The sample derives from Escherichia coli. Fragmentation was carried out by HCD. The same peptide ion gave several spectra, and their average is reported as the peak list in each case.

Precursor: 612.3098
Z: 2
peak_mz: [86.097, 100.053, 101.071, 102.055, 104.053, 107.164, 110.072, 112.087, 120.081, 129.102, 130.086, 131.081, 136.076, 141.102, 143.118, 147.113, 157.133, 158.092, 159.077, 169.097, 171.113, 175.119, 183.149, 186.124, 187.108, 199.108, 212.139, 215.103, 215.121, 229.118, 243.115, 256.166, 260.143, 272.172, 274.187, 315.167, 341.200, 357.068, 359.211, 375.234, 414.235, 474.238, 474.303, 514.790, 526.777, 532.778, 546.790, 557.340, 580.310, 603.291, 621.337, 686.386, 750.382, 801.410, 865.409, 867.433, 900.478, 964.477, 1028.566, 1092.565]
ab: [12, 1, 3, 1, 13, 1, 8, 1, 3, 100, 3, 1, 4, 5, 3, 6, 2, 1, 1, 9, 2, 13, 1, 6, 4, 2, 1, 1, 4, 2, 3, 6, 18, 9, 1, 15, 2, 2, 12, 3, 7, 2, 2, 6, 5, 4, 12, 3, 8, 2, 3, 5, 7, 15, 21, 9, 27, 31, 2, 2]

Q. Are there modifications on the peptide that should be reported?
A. Yes, the peptide has oxidation on M6.

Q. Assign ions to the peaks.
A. y1 (175.119), y2 (274.187), y3 (375.234), y4 (474.303), y5 (621.337), y6 (750.382), y7 (865.409), y8 (964.477), y9 (1092.565), y9++ (546.790), b2 (260.143), b3 (359.211), b4 (474.238), y1-NH3 (158.092), y5-CH4SO (557.340), y6-CH4SO (686.386), y7-CH4SO (801.410), y8-CH4SO (900.478), y9-CH4SO (1028.566), y9-CH4SO++ (514.790), b2-NH3 (243.115), b3-H2O (341.200), precursor-CH4SO++ (580.310), imm. E (102.055), imm. M (104.053), imm. R-NH3 (112.087)

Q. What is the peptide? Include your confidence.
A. {"MKVDEM(ox)VTVR": 0.99}